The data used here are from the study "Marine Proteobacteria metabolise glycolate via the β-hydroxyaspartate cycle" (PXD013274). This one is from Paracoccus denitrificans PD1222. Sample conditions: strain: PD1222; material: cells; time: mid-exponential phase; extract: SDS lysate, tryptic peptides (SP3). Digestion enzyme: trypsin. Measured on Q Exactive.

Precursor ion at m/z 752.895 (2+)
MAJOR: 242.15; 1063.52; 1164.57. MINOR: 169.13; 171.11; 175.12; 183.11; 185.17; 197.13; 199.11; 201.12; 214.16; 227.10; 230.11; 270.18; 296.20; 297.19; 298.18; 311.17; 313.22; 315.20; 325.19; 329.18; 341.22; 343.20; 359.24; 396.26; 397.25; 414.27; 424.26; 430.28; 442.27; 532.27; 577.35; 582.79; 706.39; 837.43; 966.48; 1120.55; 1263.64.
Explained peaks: 175.12 y1; 359.24 y3; 430.28 y4; 577.35 y5; 706.39 y6; 837.43 y7; 966.48 y8; 1063.52 y9; 532.27 y9^2+; 1164.57 y10; 582.79 y10^2+; 1263.64 y11; 242.15 b3; 341.22 b4; 442.27 b5; 424.26 b5-18; 214.16 a3; 313.22 a4; 414.27 a5; 171.11 internal GI; 183.11 internal VT-18; 199.11 internal TP; 201.12 internal VT; 227.10 internal PE; 270.18 internal GIV; 298.18 internal VTP
Candidate peptides:
1. AGIVTPEMEFAAIR (prob. 99%)
Mods: none; Molecular formula: C67H109N17O20S; Intensity explained: 82%; Source protein: Phosphomethylpyrimidine synthase (thiC, A1B684); Protein's organism: Paracoccus denitrificans; Precursor neutral mass: 1503.775 Da